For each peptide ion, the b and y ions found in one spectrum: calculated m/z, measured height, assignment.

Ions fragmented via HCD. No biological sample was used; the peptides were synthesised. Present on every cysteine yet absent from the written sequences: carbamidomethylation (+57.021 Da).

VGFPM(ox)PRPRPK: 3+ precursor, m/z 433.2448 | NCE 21
157.10(60) b2;
304.17(25) b3;
375.74(5) y6++;
449.26(4) y7++;
497.32(2) y4;
497.78(499) y8++;
571.32(271) y9++;
599.83(999) y10++

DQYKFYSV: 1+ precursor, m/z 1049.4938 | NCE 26
244.09(579) b2;
407.16(428) b3;
535.25(260) b4;
643.34(340) y5;
682.32(999) b5;
806.41(241) y6;
845.38(927) b6;
932.41(285) b7;
934.47(127) y7

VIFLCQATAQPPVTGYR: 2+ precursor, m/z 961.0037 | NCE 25
175.12(22) y1;
213.16(53) b2;
338.18(9) y2;
360.23(123) b3;
395.20(50) y3;
473.31(43) b4;
496.25(83) y4;
595.32(4) y5;
633.34(30) b5;
644.84(3) y12++;
692.37(41) y6;
724.85(12) y13++;
761.40(43) b6;
781.39(5) y14++;
789.43(999) y7;
832.44(88) b7;
854.93(14) y15++;
917.48(198) y8;
933.49(38) b8;
988.52(134) y9;
1004.52(65) b9;
1089.57(163) y10;
1132.58(97) b10;
1160.61(106) y11;
1229.63(5) b11;
1288.66(64) y12;
1448.70(86) y13;
1561.78(15) y14;
1708.85(6) y15

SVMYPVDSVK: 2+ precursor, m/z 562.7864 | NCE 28
147.11(105) y1;
187.11(441) b2;
318.15(226) b3;
322.68(149) y6++;
333.21(48) y3;
404.22(33) y7++;
448.24(52) y4;
469.74(15) y8++;
481.21(12) b4;
547.31(29) y5;
644.36(999) y6;
792.36(14) b7;
807.42(447) y7;
938.47(727) y8

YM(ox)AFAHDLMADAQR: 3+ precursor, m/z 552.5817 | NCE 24
175.12(69) y1;
311.11(157) b2;
369.16(40) b6++;
374.21(116) y3;
382.14(41) b3;
426.67(206) b7++;
483.21(164) b8++;
489.24(136) y4;
528.75(100) y9++;
548.73(45) b9++;
560.28(271) y5;
564.27(68) y10++;
637.80(135) y11++;
641.77(58) b11++;
673.32(999) y12++;
691.32(226) y6;
746.84(250) y13++;
804.40(90) y7;
852.33(32) b7;
919.43(116) y8;
965.42(68) b8

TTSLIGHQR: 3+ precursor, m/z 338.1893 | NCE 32
175.12(655) y1;
203.10(67) b2;
220.62(151) y3++;
249.13(209) y4++;
303.18(170) y2;
305.67(101) y5++;
440.24(153) y3;
497.26(999) y4;
610.34(539) y5;
723.43(49) y6

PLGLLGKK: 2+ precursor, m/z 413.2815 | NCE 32
147.11(274) y1;
211.14(398) b2;
268.17(334) b3;
275.21(168) y2;
279.70(5) y5++;
308.21(6) y6++;
332.23(371) y3;
340.23(2) b7++;
364.76(39) y7++;
381.25(176) b4;
445.31(253) y4;
494.33(31) b5;
551.36(11) b6;
558.40(61) y5;
615.42(999) y6;
679.45(18) b7;
728.50(565) y7

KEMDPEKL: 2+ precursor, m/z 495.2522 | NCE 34
132.10(135) y1;
258.14(121) b2;
260.20(634) y2;
301.14(8) b5++;
389.19(114) b3;
389.24(57) y3;
429.70(32) b7++;
486.29(912) y4;
504.21(999) b4;
601.27(29) b5;
601.32(48) y5;
730.31(638) b6;
732.36(176) y6;
858.40(86) b7;
861.40(288) y7

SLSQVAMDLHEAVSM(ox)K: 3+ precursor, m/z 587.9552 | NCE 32
147.11(196) y1;
201.12(999) b2;
288.16(165) b3;
294.15(127) y2;
381.18(399) y3;
409.20(189) y7++;
465.74(196) y8++;
480.25(153) y4;
523.25(187) y9++;
551.29(224) y5;
588.77(470) y10++;
624.29(876) y11++;
673.83(848) y12++;
680.33(333) y6;
737.86(40) y13++;
781.37(335) y14++;
817.39(352) y7;
930.47(172) y8;
1045.50(238) y9;
1176.54(204) y10;
1247.58(268) y11;
1346.64(91) y12

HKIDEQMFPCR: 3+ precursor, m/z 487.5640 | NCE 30
175.12(109) y1;
216.60(117) y3++;
247.64(32) b4++;
266.16(38) b2;
290.14(51) y4++;
312.16(20) b5++;
335.15(46) y2;
376.19(61) b6++;
379.25(21) b3;
432.20(999) y3;
441.71(50) b7++;
494.27(67) b4;
515.24(7) b8++;
579.27(450) y4;
623.31(25) b5;
662.31(6) y10++;
710.31(266) y5;
751.37(109) b6;
838.37(24) y6;
882.41(77) b7

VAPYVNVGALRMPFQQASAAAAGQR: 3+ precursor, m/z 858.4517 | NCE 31
171.11(54) b2;
175.12(49) y1;
268.17(31) b3;
431.23(90) b4;
431.24(90) y4;
502.27(50) y5;
530.30(32) b5;
573.31(151) y6;
644.34(102) b6;
644.35(102) y7;
651.83(31) y13++;
731.38(165) y8;
743.41(12) b7;
795.40(95) y15++;
802.42(214) y9;
851.94(96) y16++;
887.46(88) y17++;
915.97(999) y18++;
930.48(66) y10;
965.50(280) b18++;
965.51(280) y19++;
1022.53(830) y20++;
1058.53(22) y11;
1072.06(494) b21++;
1072.06(494) y21++;
1153.59(172) y22++;
1202.12(188) y23++;
1205.60(13) y12;
1302.65(66) y13;
1433.70(26) y14